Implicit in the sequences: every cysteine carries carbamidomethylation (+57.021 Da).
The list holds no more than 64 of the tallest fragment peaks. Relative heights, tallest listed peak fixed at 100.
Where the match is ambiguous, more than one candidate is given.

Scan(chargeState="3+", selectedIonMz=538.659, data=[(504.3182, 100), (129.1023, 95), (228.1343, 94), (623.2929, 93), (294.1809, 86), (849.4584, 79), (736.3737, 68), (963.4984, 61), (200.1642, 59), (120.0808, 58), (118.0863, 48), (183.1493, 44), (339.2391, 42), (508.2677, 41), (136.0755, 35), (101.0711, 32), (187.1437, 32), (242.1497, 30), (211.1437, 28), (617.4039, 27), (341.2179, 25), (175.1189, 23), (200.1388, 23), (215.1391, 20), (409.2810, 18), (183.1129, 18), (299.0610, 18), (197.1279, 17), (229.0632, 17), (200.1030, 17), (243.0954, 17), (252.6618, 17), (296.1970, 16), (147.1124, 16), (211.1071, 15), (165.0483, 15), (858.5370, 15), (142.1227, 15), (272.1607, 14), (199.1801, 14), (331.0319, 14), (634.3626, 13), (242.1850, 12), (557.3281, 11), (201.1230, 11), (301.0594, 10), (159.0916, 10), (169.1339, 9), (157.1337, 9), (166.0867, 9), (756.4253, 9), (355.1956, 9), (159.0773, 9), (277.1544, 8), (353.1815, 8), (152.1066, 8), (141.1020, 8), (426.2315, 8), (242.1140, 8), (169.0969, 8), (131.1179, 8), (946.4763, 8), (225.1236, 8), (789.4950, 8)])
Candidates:
1) LTSALAAQLQIPIKF [near certain, 99%]
Molecular formula: C76H128N18O20 | Monoisotopic mass: 1612.9552 Da | Share of listed intensity explained: 29% | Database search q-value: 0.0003 | Observed mass: 1612.955 Da | Peptide ends: one end was not made by the enzyme
Fragment matches: immonium Q at 101.0711 | immonium F at 120.0808 | y1 at 166.0867 | a2 at 187.1437 | b2-H2O at 197.1279 | b2 at 215.1391 | y4++ at 252.6618 | SAL internal at 272.1607 | y2-NH3 at 277.1544 | y2 at 294.1809 | PIK internal at 339.2391 | b4-H2O at 355.1956 | y4 at 504.3182 | b6 at 557.3281 | y5 at 617.4039 | b8 at 756.4253 | y7 at 858.5370

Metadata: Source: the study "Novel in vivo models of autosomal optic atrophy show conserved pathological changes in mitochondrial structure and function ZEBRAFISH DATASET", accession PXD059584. The biological material was derived from Danio rerio. The sample: material: larval heads. Enzymatic digestion was performed using trypsin. Spectra from Q Exactive. Fragment m/z values are singly charged equivalents where a charge could be assigned, and as recorded otherwise.